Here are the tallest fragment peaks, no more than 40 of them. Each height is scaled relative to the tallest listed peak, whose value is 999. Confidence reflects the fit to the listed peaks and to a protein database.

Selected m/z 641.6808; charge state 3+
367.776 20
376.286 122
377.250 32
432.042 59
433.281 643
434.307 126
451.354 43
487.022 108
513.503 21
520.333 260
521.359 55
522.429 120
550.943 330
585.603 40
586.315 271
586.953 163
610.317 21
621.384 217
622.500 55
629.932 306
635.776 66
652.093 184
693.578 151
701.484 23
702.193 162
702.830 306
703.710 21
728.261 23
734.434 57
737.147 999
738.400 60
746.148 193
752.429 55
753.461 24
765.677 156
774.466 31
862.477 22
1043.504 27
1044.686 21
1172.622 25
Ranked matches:
- [+229.1629]-LETQAEAAGAMTSGK[+229.1629]	90%
Mods: a TMT 6/10/11-plex tag on the N-terminus and a TMT 6/10/11-plex tag on K15 | Elemental formula: C75[13C]8H141N19[15N]2O28S | Calculated monoisotopic mass: 1922.0185 Da | Precursor mass error: +1.1 ppm | Bond coverage: 4 of 14 | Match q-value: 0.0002 | Taxon: Paratrimastix pyriformis | Observed mass: 1922.021 Da
Explained peaks:
367.776 20 unknown
376.286 122 y1
377.250 32 unknown
432.042 59 unknown
433.281 643 unknown
434.307 126 unknown
451.354 43 unknown
487.022 108 unknown
513.503 21 unknown
520.333 260 y3
521.359 55 unknown
522.429 120 unknown
550.943 330 unknown
585.603 40 unknown
586.315 271 unknown
586.953 163 unknown
610.317 21 unknown
621.384 217 y4
622.500 55 unknown
629.932 306 unknown
635.776 66 unknown
652.093 184 unknown
693.578 151 unknown
701.484 23 unknown
702.193 162 unknown
702.830 306 unknown
703.710 21 unknown
728.261 23 unknown
734.434 57 y5-H2O
737.147 999 unknown
738.400 60 unknown
746.148 193 unknown
752.429 55 y5
753.461 24 unknown
765.677 156 unknown
774.466 31 unknown
862.477 22 y7-H2O
1043.504 27 unknown
1044.686 21 unknown
1172.622 25 unknown

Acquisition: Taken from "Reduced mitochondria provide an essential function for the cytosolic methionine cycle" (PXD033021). The sample was sourced from Paratrimastix pyriformis. The sample was digested using trypsin. Instrument used: Orbitrap Fusion. Fragmentation used: CID.